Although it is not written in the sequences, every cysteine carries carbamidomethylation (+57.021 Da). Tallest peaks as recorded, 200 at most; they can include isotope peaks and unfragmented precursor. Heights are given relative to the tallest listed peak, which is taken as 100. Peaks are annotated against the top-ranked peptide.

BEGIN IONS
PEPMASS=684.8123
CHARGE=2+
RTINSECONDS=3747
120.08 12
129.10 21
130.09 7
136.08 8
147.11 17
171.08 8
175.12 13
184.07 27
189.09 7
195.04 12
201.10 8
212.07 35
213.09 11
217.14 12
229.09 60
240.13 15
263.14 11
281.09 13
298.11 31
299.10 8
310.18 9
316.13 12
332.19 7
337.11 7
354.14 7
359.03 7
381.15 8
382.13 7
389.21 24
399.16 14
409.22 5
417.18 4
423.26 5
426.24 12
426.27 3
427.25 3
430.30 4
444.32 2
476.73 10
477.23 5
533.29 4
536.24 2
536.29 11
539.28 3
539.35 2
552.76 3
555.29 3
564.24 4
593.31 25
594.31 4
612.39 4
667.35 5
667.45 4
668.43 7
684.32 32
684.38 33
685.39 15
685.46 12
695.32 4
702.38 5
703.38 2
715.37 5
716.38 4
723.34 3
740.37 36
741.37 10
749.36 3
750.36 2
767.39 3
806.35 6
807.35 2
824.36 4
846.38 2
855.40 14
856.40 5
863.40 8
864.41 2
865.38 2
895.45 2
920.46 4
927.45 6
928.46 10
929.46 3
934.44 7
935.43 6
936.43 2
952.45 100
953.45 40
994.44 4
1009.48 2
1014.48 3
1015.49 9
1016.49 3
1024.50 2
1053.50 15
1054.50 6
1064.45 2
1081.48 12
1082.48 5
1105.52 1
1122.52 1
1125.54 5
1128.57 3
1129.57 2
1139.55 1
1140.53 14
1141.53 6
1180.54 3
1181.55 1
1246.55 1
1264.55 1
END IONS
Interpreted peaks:
* 147.11 = y1 +K
* 332.19 = y3 +GQ
* 389.21 = y4 +G
* 593.31 = y6 +GF
* 740.37 = y7 +F
* 855.40 = y8 +D
* 952.45 = y9 +P
* 476.73 = y9^2
* 1053.50 = y10 +T
* 1140.53 = y11 +S
* 229.09 = b2 +NN
* 316.13 = b3 +S
* 417.18 = b4 +T
* 129.10 = y1-H2O
* 130.09 = y1-NH3
* 723.34 = y7-NH3
* 934.44 = y9-H2O
* 1122.52 = y11-H2O
* 212.07 = b2-NH3
* 298.11 = b3-H2O
* 299.10 = b3-NH3
* 399.16 = b4-H2O
* 201.10 = a2
* 171.08 = ST-H2O internal
* 189.09 = ST internal
* 213.09 = PD internal
* 564.24 = PDFGF internal
* 120.08 = imm. F
* 477.23 = y9^2 iso1
* 741.37 = y7 iso1
* 856.40 = y8 iso1
* 935.43 = y9-H2O iso1
* 936.43 = y9-H2O iso2
* 953.45 = y9 iso1
* 1054.50 = y10 iso1
* 1141.53 = y11 iso1
Ranked matches:
1. NNSTPDFGFGGQK: very high, 99%
PTMs: none
Share of listed intensity explained: 56%
Cleavages seen: 9 of 12
Measured neutral mass: 1367.610 Da
Specificity: one end was not made by the enzyme

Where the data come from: The study covers Homo sapiens and Mus musculus. Protein cleavage by trypsin. Tandem mass spectra were obtained on Orbitrap Exploris 480.